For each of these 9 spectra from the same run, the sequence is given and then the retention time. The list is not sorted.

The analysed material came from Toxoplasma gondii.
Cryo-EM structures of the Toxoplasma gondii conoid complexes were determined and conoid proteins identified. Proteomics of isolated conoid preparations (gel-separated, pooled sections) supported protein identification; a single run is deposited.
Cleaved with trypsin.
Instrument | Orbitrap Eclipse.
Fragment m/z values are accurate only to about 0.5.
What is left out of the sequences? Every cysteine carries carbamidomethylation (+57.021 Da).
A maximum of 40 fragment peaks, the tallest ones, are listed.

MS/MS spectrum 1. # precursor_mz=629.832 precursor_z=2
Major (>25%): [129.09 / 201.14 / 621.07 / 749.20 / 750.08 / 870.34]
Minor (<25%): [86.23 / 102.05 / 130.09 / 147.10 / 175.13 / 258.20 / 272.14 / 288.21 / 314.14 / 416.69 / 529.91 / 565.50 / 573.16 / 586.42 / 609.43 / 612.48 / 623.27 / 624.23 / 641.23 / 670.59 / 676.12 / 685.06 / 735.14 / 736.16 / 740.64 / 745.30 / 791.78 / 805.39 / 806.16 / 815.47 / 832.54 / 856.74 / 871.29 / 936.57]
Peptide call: EALLSGMERPR (firm)
Assignments: 621.07 (parent-H2O²⁺); 201.14 (b2); 815.47 (y7-NH3); 565.50 (y10²⁺); 86.23 (imm. L/I); 314.14 (b3); 529.91 (y9²⁺); 832.54 (y7); 175.13 (y1); 272.14 (y2); 416.69 (y7²⁺); 102.05 (a1); 745.30 (y6)
Elution time: 32.7 minutes

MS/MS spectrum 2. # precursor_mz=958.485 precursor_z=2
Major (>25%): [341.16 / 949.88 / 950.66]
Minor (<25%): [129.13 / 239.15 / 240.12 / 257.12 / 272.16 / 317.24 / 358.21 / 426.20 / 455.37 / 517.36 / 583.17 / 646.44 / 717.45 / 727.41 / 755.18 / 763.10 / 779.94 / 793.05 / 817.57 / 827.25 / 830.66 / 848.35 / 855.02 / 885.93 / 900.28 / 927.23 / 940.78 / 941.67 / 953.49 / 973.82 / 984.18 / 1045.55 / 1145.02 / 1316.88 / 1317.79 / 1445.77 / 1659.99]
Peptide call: QQTLEEDVQKAEAEAVK (firm)
Assignments: 949.88 (parent-H2O²⁺); 341.16 (b3-NH3); 517.36 (y5); 129.13 (y1-H2O); 830.66 (y15²⁺); 717.45 (y7); 240.12 (b2-NH3); 317.24 (y3); 646.44 (y6); 779.94 (y14²⁺); 1445.77 (y13); 1659.99 (y15); 358.21 (b3); 239.15 (b2-H2O); 257.12 (b2); 1316.88 (y12)
Elution time: 60.0 minutes

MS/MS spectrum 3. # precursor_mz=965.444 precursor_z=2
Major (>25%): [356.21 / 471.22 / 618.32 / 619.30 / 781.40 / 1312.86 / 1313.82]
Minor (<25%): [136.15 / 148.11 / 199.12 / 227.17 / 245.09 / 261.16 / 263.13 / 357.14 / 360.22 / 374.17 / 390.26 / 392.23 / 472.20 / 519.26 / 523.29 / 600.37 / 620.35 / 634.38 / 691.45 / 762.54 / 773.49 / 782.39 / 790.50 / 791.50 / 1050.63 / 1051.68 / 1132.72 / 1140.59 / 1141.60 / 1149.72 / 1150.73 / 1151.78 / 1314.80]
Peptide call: GKLYNDVPYVYPEEDE (firm)
Assignments: 618.32 (y5); 781.40 (y6); 619.30 (y5 isotope); 1312.86 (b11); 1313.82 (b11 isotope); 790.50 (b7); 1149.72 (b10); 1150.73 (b10 isotope); 782.39 (y6 isotope); 600.37 (y5-H2O); 791.50 (b7 isotope); 1140.59 (y9); 1050.63 (b9); 136.15 (imm. Y); 263.13 (y2); 773.49 (b7-NH3); 374.17 (y3-H2O); 762.54 (a7); 1051.68 (b9 isotope); 1132.72 (b10-NH3); 691.45 (b6); 148.11 (y1); 1141.60 (y9 isotope); 392.23 (y3); 245.09 (y2-H2O)
Elution time: 68.8 minutes

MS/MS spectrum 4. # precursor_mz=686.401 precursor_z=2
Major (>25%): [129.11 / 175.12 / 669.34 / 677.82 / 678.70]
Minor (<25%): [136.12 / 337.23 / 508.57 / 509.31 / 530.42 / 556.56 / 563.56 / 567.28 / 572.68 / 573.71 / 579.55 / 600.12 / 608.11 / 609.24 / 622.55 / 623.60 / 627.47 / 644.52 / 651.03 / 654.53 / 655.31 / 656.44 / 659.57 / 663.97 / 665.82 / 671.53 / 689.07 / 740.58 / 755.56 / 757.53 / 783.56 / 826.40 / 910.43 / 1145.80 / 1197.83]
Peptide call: KVEEELSLLRR (firm)
Assignments: 677.82 (parent-H2O²⁺); 175.12 (y1); 622.55 (y10²⁺); 1197.83 (b10); 508.57 (y8²⁺); 644.52 (y5); 740.58 (y6-NH3); 757.53 (y6); 627.47 (y5-NH3); 910.43 (b8-H2O)
Elution time: 36.3 minutes

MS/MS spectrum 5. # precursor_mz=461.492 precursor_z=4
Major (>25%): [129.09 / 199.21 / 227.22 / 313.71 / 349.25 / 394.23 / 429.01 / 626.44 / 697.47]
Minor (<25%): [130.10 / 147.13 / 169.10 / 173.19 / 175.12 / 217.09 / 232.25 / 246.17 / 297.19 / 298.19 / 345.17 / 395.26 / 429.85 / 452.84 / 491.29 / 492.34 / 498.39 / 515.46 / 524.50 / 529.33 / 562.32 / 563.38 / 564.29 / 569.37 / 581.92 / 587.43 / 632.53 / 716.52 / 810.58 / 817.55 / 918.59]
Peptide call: EGKPPATDETTEKNVVK (firm)
Assignments: 394.23 (b4-H2O); 129.09 (y1-H2O); 562.32 (b6-H2O); 491.29 (b5-H2O); 581.92 (y10²⁺); 147.13 (y1); 395.26 (b4-H2O isotope); 632.53 (y11²⁺); 564.29 (b11²⁺); 246.17 (y2); 515.46 (y9-H2O²⁺); 524.50 (y9²⁺); 297.19 (b3-H2O); 569.37 (y5-H2O); 918.59 (y8); 563.38 (b6-H2O isotope); 716.52 (y6 or y13²⁺); 587.43 (y5); 173.19 (y3²⁺); 817.55 (y7); 345.17 (y3); 169.10 (b2-H2O)
Elution time: 14.9 minutes

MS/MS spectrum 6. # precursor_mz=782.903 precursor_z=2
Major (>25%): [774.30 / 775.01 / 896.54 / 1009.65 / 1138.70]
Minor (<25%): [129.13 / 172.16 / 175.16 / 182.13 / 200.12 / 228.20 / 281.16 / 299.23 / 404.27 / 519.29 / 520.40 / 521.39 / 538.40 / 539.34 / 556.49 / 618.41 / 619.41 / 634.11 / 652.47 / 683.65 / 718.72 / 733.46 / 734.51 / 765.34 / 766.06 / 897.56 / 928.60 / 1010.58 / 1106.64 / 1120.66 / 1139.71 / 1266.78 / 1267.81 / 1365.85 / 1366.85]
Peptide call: QAVKELYDVDTQR (firm)
Assignments: 774.30 (parent-H2O²⁺); 1138.70 (y9); 896.54 (y7); 1009.65 (y8); 1266.78 (y10); 618.41 (y5); 634.11 (y10²⁺); 404.27 (y3); 733.46 (y6); 1139.71 (y9 isotope); 299.23 (b3); 1010.58 (y8 isotope); 200.12 (b2); 1267.81 (y10 isotope); 539.34 (b5-NH3); 897.56 (y7 isotope); 519.29 (y4); 182.13 (b2-H2O); 683.65 (y11²⁺); 1365.85 (y11); 281.16 (b3-H2O); 175.16 (y1); 734.51 (y6 isotope); 1366.85 (y11 isotope); 652.47 (b6-NH3); 172.16 (a2); 619.41 (y5 isotope); 538.40 (b5-H2O); 556.49 (b5); 1120.66 (y9-H2O)
Elution time: 32.4 minutes

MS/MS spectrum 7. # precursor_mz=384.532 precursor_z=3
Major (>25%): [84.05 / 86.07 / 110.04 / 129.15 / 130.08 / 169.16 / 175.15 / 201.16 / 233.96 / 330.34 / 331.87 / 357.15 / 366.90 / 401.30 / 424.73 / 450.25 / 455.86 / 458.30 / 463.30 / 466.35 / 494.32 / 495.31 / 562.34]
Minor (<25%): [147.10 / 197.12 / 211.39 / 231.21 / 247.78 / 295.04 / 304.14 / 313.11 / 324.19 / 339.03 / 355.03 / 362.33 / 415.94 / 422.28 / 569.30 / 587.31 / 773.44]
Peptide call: LKHADEGPER (firm)
Assignments: 110.04 (imm. H); 86.07 (imm. L/I); 175.15 (y1); 458.30 (y4); 424.73 (b8²⁺); 201.16 (y3²⁺); 450.25 (b4); 455.86 (y8²⁺); 401.30 (y3); 362.33 (b3-NH3); 415.94 (b8-H2O²⁺); 304.14 (y2); 773.44 (y7); 422.28 (a4); 587.31 (y5)
Elution time: 6.2 minutes

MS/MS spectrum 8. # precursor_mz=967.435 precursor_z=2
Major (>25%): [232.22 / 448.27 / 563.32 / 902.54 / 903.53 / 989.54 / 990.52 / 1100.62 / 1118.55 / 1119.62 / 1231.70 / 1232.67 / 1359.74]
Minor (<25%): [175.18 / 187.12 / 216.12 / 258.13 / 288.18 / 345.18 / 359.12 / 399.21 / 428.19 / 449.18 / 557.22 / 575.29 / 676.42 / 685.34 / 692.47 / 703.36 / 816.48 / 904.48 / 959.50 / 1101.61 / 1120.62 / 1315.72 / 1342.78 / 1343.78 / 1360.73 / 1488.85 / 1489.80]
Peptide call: SAGETEQIESPEIDTDGR (firm)
Assignments: 1118.55 (y10); 902.54 (y8); 989.54 (y9); 1119.62 (y10 isotope); 990.52 (y9 isotope); 232.22 (y2); 1231.70 (y11); 903.53 (y8 isotope); 1232.67 (y11 isotope); 448.27 (y4); 563.32 (y5); 1100.62 (y10-H2O); 1359.74 (y12); 1342.78 (y12-NH3); 557.22 (b6-H2O); 175.18 (y1); 685.34 (b7-H2O); 676.42 (y6); 1343.78 (y12-NH3 isotope); 1360.73 (y12 isotope); 1488.85 (y13); 703.36 (b7); 1489.80 (y13 isotope); 1101.61 (y10-H2O isotope); 816.48 (b8); 428.19 (b5-H2O); 345.18 (b4); 575.29 (b6); 216.12 (b3); 449.18 (y4 isotope)
Elution time: 44.2 minutes

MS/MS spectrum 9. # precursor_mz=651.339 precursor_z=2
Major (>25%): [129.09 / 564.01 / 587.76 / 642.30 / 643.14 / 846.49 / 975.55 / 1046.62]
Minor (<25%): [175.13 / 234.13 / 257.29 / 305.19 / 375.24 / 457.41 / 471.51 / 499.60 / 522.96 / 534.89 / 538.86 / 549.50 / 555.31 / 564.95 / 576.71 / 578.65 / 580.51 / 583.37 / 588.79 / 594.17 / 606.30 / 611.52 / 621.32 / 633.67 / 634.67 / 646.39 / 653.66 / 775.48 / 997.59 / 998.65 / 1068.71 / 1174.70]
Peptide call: KEEREPVEASK (firm)
Assignments: 643.14 (parent-NH3²⁺); 587.76 (y10²⁺); 642.30 (parent-H2O²⁺); 129.09 (y1-H2O); 234.13 (y2); 522.96 (y9²⁺); 534.89 (b9²⁺); 997.59 (b8); 1068.71 (b9); 305.19 (y3)
Elution time: 11.1 minutes